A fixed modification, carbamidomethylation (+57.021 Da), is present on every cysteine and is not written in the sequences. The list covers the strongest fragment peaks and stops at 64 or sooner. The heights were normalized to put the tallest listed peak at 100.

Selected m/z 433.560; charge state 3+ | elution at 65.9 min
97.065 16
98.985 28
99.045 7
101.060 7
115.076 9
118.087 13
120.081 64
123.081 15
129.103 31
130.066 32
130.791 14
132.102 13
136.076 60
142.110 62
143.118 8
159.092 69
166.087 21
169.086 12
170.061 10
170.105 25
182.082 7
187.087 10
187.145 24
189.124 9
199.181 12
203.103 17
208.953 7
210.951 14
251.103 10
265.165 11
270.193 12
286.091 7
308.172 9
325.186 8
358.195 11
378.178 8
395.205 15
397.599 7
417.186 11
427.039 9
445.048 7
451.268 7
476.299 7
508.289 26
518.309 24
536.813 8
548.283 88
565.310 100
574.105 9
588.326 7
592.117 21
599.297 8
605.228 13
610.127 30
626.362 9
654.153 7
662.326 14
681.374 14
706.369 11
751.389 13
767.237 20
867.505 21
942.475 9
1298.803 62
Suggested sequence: RLYDWGLRGY [near certain]
Theoretical neutral mass: 1297.6568 Da
Share of listed intensity explained: 31%
Organism: Homo sapiens
Peak labels: y1 at 182.082 | y3 at 395.205 | y4 at 508.289 | y5 at 565.310 | y6 at 751.389 | b2 at 270.193 | b4 at 548.283 | y3-NH3 at 378.178 | imm Y at 136.076 | imm W at 159.092

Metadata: The material is from Homo sapiens. No protease step here; the peptides were measured undigested. Recorded on Q Exactive HF.